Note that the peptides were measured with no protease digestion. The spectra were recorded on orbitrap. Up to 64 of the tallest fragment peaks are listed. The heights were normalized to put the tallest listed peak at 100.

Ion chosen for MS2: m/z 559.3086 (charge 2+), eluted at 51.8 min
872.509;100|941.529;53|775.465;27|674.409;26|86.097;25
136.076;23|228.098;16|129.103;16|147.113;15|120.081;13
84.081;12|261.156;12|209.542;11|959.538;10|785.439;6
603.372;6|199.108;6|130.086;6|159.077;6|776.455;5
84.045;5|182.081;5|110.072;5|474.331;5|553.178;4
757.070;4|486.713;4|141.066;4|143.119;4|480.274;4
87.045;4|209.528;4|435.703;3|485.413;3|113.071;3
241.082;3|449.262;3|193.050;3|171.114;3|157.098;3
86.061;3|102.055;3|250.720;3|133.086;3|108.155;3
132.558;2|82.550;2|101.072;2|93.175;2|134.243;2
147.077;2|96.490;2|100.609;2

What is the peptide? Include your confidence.
#1 GTSPTAETILK 0.99

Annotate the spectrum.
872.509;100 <y8>|941.529;53 <y9-H2O>|775.465;27 <?>|674.409;26 <y6>|86.097;25 <imm. L/I>
136.076;23 <?>|228.098;16 <b3-H2O>|129.103;16 <y1-H2O>|147.113;15 <y1>|120.081;13 <?>
84.081;12 <imm. K-NH3>|261.156;12 <?>|209.542;11 <?>|959.538;10 <y9>|785.439;6 <?>
603.372;6 <y5>|199.108;6 <int(PT)>|130.086;6 <y1-NH3>|159.077;6 <b2>|776.455;5 <?>
84.045;5 <imm. E-H2O>|182.081;5 <?>|110.072;5 <?>|474.331;5 <y4>|553.178;4 <?>
757.070;4 <?>|486.713;4 <?>|141.066;4 <b2-H2O>|143.119;4 <?>|480.274;4 <y9++>
87.045;4 <?>|209.528;4 <?>|435.703;3 <?>|485.413;3 <?>|113.071;3 <?>
241.082;3 <?>|449.262;3 <?>|193.050;3 <?>|171.114;3 <int(PT-CO)>|157.098;3 <?>
86.061;3 <?>|102.055;3 <imm. E>|250.720;3 <?>|133.086;3 <?>|108.155;3 <?>
132.558;2 <?>|82.550;2 <?>|101.072;2 <?>|93.175;2 <?>|134.243;2 <?>
147.077;2 <?>|96.490;2 <?>|100.609;2 <?>

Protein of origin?
Double-stranded RNA-binding protein Staufen homolog 1 (STAU1, O95793), residues 463 to 473.

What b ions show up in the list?
b2.

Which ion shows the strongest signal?
The identity of the m/z 872.509 peak is y8: the last 8 residues (PTAETILK), charge 1+.

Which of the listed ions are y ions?
y1, y4, y5, y6, y8 and y9.